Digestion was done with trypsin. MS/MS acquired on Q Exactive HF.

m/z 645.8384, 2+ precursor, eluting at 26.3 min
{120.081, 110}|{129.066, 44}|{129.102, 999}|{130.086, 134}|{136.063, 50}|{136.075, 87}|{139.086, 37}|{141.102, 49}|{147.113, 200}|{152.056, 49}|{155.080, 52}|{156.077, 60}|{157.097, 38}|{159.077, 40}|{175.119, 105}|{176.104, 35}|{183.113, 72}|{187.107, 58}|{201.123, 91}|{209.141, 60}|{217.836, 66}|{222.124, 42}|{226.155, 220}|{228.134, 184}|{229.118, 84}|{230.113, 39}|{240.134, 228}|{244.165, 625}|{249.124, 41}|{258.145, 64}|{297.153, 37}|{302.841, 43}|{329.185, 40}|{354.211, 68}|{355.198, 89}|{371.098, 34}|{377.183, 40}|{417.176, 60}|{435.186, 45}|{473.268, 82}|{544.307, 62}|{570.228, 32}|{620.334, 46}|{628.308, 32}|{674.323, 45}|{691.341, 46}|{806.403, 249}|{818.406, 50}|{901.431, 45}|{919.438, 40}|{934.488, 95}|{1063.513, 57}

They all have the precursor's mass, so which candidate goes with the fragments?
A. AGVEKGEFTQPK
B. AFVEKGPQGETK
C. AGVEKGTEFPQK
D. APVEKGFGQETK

Choice A, AGVEKGEFTQPK. b and y ions that find a matching peak: 10 for A, 1 for B, 6 for C and 1 for D.

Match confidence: 0.99
Assignments: immonium F 120.081 | b2 129.066 | y1-H2O 129.102 | y1-NH3 130.086 | y1 147.113 | y2-H2O 226.155 | b3 228.134 | y2 244.165 | y3-H2O 354.211 | y3-NH3 355.198 | int. FTQ 377.183 | int. GEFT 435.186 | y4 473.268 | y5 620.334 | y7 806.403 | b8 818.406 | b9-H2O 901.431 | b9 919.438 | y8 934.488